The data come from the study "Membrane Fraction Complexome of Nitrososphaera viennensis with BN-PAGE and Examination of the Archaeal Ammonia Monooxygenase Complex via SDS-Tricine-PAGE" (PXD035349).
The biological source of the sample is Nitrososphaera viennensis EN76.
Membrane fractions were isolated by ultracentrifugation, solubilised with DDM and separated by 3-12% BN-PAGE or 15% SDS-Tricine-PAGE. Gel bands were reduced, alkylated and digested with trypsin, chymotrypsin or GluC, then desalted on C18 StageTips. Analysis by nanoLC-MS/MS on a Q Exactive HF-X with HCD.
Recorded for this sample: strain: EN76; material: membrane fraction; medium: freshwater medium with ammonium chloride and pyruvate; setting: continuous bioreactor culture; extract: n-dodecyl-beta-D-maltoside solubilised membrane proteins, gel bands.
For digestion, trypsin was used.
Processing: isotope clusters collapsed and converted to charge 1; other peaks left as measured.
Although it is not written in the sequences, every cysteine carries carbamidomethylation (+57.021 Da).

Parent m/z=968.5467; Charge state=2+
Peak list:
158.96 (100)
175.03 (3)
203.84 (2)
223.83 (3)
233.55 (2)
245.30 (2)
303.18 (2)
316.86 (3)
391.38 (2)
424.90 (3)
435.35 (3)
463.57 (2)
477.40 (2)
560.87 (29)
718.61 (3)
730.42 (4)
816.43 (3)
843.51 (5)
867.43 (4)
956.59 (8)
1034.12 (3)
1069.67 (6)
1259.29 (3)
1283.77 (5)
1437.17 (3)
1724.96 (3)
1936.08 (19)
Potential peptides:
1. VDTISHDVLIIGSGLAGLR, probability 0.90
Molecular formula: C85H146N24O27 | Precursor mass error: -0.0 ppm | Explained intensity: 22% | Cleavages seen: 5 of 18 | Protein match: succinate dehydrogenase (sdhA, A0A060HMQ1) | Measured neutral mass: 1935.079 Da | Order taken from the database: V1-H6, D7-V8, G12-R19
Assignments: 730.42 -> y8, 843.51 -> y9, 956.59 -> y10, 1069.67 -> y11, 1283.77 -> y13, 867.43 -> b8, 1936.08 -> precursor